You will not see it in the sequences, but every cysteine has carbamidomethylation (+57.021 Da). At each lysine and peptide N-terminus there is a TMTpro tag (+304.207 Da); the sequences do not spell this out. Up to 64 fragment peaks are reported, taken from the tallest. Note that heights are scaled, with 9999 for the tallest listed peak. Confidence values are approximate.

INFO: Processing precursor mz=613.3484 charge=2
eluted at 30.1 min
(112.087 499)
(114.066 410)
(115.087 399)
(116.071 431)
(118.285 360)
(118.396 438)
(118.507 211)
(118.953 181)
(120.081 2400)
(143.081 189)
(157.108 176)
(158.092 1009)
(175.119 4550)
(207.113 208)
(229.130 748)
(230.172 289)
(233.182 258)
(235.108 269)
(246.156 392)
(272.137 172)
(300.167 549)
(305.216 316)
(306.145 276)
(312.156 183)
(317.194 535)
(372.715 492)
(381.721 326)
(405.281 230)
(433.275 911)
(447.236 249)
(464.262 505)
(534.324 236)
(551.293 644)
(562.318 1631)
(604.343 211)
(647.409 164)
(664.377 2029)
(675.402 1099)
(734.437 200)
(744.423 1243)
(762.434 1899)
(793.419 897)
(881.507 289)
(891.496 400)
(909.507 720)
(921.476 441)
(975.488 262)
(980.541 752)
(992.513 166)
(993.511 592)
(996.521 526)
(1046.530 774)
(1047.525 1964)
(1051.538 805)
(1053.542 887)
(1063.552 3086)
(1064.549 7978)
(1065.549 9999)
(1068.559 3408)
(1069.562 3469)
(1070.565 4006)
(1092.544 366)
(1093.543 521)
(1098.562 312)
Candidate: QELSFAAR (firm, 99%)
Mods: only the fixed ones | Precursor error: +2.9 ppm | Backbone bonds with an ion: 7 of 7 | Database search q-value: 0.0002 | Measured neutral mass: 1224.682 Da | Order taken from the database: none
Peak assignments:
112.087 imm R-NH3
120.081 imm F
157.108 y1-H2O
158.092 y1-NH3
175.119 y1
229.130 y2-NH3
246.156 y2
300.167 y3-NH3
305.216 tag ion
306.145 int(SFA)
317.194 y3
405.281 a1
433.275 b1
447.236 y4-NH3
464.262 y4
534.324 a2
551.293 y5
562.318 b2
604.343 p-H2O++
647.409 a3
664.377 y6
675.402 b3
734.437 a4
744.423 b4-H2O
762.434 b4
793.419 y7
881.507 a5
891.496 b5-H2O
909.507 b5
980.541 b6

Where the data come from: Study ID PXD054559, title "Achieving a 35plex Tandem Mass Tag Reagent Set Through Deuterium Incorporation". The material is from Homo sapiens. Experimental condition: material: cells. The protein sample was treated with trypsin for digestion. The fragments were produced by HCD.